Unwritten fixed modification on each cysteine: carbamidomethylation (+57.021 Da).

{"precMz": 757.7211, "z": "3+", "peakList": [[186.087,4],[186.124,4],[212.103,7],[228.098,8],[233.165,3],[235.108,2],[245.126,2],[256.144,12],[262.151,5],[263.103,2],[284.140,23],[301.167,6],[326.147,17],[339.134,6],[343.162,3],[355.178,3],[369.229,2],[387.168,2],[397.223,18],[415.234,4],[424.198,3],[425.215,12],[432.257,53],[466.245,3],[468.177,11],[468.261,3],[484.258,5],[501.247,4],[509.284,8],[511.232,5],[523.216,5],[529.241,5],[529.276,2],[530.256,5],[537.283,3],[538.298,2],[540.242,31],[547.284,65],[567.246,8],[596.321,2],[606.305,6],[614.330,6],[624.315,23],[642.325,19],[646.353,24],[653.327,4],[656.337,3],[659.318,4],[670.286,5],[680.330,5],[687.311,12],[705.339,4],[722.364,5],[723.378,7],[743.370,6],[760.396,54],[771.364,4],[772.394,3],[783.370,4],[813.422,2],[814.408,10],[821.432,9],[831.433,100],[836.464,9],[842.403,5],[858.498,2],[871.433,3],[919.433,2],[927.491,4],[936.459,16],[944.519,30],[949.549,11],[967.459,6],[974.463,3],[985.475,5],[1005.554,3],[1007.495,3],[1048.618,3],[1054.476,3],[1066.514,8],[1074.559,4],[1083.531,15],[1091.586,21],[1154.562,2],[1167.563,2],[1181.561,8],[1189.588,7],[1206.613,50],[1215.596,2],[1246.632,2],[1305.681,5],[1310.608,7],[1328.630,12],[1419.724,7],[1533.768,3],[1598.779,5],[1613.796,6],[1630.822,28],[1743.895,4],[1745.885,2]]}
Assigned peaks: 262.15 y2 +SR | 432.26 y4 +GI | 343.16 b4 | 529.24 b5 +W | 642.33 b6 +L | 967.46 b9 +PNN | 1181.56 b11 +VD | 1328.63 b12 +F | 245.13 y2-NH3 | 415.23 y4-NH3 | 529.28 y5-NH3 | 813.42 y8-NH3 | 228.10 b3-H2O | 511.23 b5-H2O | 624.32 b6-H2O | 1310.61 b12-H2O | 501.25 a5 | 614.33 a6
Interpretation: SSAPWLPNNVDFIANVNGISR, fairly high, 90%
Mods: none
Share of listed intensity explained: 17%
Bonds covered: 8 of 20
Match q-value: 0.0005
Species: Saccharomyces cerevisiae
Neutral mass: 2270.141 Da

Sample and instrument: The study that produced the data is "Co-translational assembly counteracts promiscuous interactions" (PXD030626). Derived from Saccharomyces cerevisiae. The sample: material: affinity pull-down eluate. The protease used was trypsin. Instrument: Orbitrap Fusion Lumos. Where isotope peaks gave a fragment's charge, it was converted to its singly charged m/z.